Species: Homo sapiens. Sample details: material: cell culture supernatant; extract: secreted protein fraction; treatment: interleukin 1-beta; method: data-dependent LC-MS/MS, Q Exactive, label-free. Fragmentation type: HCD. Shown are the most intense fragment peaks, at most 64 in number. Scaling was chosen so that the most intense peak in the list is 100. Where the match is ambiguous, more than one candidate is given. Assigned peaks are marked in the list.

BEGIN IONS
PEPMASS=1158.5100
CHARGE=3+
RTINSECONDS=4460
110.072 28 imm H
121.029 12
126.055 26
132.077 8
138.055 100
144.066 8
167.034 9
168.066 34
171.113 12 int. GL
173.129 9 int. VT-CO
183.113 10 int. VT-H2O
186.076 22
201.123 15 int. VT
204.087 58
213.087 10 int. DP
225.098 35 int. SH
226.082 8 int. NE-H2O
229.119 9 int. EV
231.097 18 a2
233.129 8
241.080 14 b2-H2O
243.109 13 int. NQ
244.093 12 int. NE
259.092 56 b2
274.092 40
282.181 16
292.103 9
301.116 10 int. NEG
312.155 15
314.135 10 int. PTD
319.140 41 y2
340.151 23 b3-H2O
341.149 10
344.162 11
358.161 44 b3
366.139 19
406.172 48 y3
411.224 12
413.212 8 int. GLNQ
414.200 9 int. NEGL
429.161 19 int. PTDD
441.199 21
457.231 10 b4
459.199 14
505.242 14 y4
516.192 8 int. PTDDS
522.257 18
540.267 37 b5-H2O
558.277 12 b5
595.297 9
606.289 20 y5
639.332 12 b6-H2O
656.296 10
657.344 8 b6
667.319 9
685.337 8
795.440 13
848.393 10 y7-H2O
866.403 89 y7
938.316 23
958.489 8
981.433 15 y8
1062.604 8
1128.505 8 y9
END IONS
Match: EEVVTVGNSVNEGLNQPTDDSC[Carbamidomethyl]FDPYTVSHY at M+1 (confidence 80%)
Observed mass: 3472.508 Da (M+1 peak)